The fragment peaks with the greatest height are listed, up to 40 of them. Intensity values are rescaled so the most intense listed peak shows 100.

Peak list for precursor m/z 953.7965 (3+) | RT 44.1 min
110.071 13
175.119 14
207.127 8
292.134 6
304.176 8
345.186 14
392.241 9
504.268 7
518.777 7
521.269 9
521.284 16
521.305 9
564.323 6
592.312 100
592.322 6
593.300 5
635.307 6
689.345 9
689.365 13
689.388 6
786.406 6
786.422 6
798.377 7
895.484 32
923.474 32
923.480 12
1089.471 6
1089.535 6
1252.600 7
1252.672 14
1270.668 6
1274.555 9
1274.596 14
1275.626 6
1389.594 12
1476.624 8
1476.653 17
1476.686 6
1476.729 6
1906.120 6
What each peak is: a_6+ at 895.484; y_12+ at 1476.653; b_2+ at 521.284; y_10+ at 1274.596; y_1+ at 175.119; b_9-H2O+ at 1252.672; imm. H at 110.071; b_6+ at 923.480; y_11+ at 1389.594; b_1+ at 392.241; y_6+ at 798.377; b_7++ at 518.777; y_4+ at 504.268; b_9+ at 1270.668; a_3+ at 564.323; b_4+ at 689.388; b_3+ at 592.322; y_5+ at 635.307; b_5+ at 786.422
ID: [+304.2054]-SEAPPHIFSISDNAYQYMLTDR (99%)
Modifications: an iTRAQ 8-plex tag on the N-terminus
Monoisotopic mass: 2858.3852 Da
Error: -6.1 ppm
Bonds covered: 15 of 21
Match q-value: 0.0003
Source protein: Myosin-7 (MYH7, A0ABI7YM36)
Protein positions: 148-169
Species: Felis catus

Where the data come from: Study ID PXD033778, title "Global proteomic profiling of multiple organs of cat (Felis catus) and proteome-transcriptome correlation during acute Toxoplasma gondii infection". Biological source: Felis catus. Recorded for this sample: time: 7 days post-infection. The protein sample was treated with trypsin for digestion. Instrument for these spectra: TripleTOF 5600.